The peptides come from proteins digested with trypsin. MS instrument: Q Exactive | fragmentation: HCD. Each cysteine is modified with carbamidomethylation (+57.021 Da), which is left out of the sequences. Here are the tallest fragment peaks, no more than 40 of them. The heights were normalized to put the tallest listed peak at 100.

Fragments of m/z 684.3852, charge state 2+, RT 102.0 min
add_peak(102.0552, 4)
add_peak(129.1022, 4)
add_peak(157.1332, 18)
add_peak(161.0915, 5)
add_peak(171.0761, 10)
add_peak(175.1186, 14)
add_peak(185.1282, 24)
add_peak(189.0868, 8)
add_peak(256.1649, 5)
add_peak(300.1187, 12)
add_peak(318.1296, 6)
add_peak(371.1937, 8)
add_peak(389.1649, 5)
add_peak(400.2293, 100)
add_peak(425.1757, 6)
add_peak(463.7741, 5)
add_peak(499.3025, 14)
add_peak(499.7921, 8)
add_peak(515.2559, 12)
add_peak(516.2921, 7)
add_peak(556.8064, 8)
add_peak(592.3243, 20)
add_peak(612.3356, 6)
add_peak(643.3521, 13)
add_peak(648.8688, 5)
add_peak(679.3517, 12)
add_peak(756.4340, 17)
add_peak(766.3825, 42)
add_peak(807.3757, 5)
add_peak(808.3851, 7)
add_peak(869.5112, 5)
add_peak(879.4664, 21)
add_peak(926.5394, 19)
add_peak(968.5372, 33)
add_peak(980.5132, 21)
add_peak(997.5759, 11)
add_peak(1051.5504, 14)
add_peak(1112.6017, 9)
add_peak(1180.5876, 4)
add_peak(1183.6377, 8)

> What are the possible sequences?
ALADAGLLKDPQR, confident, 99%

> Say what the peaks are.
y3+ 400.2293, b10+ 968.5372, b2+ 185.1282, y11++ 592.3243, y8+ 926.5394, a2+ 157.1332, y6+ 756.4340, y1+ 175.1186, y5+ 643.3521, y4+ 515.2559, y9+ 997.5759, y10+ 1112.6017, y11+ 1183.6377, y10++ 556.8064, b4+ 371.1937, b7+ 612.3356, y7+ 869.5112, y8++ 463.7741, y12++ 648.8688, b3+ 256.1649
Probably mixed in: STEATLSYNNLR/2 at m/z 684.84, with b2+ 189.0868, b3+ 318.1296, b4+ 389.1649, y5+ 679.3517, y6+ 766.3825, y7+ 879.4664, y8+ 980.5132, y9+ 1051.5504, y10+ 1180.5876